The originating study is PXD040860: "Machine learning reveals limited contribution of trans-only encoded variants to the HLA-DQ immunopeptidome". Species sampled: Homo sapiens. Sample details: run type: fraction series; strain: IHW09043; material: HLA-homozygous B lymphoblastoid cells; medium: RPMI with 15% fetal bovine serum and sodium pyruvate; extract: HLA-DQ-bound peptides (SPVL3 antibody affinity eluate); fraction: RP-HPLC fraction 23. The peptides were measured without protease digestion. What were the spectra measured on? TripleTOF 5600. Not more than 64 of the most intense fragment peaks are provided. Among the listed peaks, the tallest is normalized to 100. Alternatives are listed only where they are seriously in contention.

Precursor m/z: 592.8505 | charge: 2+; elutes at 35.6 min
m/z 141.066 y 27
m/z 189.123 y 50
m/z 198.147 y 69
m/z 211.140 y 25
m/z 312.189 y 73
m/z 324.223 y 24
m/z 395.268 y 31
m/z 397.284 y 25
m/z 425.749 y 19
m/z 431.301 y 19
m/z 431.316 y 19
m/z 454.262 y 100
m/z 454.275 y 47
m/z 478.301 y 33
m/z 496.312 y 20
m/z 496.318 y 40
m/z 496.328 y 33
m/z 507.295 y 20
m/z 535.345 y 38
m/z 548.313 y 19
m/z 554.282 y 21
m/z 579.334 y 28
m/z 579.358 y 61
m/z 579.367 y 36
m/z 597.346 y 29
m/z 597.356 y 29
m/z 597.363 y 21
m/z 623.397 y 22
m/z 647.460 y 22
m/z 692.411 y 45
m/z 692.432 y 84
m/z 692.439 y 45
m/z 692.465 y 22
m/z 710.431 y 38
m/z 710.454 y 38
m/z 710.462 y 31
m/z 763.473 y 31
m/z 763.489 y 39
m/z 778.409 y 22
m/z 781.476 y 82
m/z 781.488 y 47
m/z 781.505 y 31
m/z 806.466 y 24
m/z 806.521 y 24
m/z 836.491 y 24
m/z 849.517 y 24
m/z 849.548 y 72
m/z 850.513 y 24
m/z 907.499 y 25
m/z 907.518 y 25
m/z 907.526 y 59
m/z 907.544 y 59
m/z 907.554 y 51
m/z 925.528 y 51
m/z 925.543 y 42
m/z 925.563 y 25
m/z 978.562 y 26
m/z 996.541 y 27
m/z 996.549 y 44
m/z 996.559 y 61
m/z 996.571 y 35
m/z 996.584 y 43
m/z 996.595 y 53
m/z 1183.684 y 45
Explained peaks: 189.123 -> y2+ +VA, 312.189 -> b3+ +TPI, 496.312 -> b5+ +IA, 597.363 -> b6+ +T, 710.454 -> b7+ +L, 781.476 -> b8+ +A, 925.528 -> b10+ +SG, 996.571 -> b11+ +A, 478.301 -> b5-H2O+, 579.358 -> b6-H2O+, 692.432 -> b7-H2O+, 763.473 -> b8-H2O+, 850.513 -> b9-H2O+, 907.526 -> b10-H2O+, 978.562 -> b11-H2O+, 324.223 -> int PII, 395.268 -> int PIIA
Interpretation: TPIIATLASGAVA
Confidence in the match: 99%
PTMs: none
Mass error: +4.4 ppm
Share of listed intensity explained: 31%
Cleavages seen: 7 of 12
Precursor neutral mass: 1183.686 Da